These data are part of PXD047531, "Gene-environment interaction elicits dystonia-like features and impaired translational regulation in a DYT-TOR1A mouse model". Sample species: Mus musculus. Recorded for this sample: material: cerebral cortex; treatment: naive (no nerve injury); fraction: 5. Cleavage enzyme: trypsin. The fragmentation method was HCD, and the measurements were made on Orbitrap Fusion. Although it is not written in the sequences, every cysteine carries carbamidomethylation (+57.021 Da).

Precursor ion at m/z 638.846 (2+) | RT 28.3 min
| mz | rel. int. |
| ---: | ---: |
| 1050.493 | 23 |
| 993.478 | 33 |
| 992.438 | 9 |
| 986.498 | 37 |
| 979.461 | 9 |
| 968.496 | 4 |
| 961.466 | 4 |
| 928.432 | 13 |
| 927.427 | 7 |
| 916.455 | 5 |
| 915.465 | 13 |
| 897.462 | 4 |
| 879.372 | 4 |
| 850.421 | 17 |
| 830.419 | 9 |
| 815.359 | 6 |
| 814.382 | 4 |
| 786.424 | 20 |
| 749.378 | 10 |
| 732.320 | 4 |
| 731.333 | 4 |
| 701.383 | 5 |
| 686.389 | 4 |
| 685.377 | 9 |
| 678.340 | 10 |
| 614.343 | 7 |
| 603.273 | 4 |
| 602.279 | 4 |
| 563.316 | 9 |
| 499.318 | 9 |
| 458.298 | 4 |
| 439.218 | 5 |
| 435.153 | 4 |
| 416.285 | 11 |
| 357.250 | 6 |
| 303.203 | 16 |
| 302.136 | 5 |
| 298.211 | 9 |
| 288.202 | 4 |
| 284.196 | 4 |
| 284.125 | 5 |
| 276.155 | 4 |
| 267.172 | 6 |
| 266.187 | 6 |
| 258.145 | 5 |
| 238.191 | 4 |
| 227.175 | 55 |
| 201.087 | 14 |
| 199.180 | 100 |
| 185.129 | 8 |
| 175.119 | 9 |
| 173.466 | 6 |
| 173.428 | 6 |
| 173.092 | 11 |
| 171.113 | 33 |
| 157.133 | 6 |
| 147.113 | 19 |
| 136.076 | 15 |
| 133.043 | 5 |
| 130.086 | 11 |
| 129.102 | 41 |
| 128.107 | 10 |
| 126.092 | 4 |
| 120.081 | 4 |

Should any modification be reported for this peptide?
Yes, it carries oxidation on M8.

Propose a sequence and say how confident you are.
- LLAETADM[+15.9949]IGVK	99%

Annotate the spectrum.
147.113 [y1] | 303.203 [y3] | 416.285 [y4] | 563.316 [y5] | 678.340 [y6] | 749.378 [y7] | 850.421 [y8] | 979.461 [y9] | 1050.493 [y10] | 227.175 [b2] | 298.211 [b3] | 129.102 [y1-H2O] | 130.086 [y1-NH3] | 499.318 [y5-CH4SO] | 614.343 [y6-CH4SO] | 685.377 [y7-CH4SO] | 786.424 [y8-CH4SO] | 915.465 [y9-CH4SO] | 961.466 [y9-H2O] | 986.498 [y10-CH4SO] | 199.180 [a2] | 171.113 [internal IG] | 201.087 [internal AE] | 435.153 [internal TADM[+15.9949]]

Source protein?
Calcium-binding protein 1 (Cabp1, Q9JLK7), residues 151 to 162.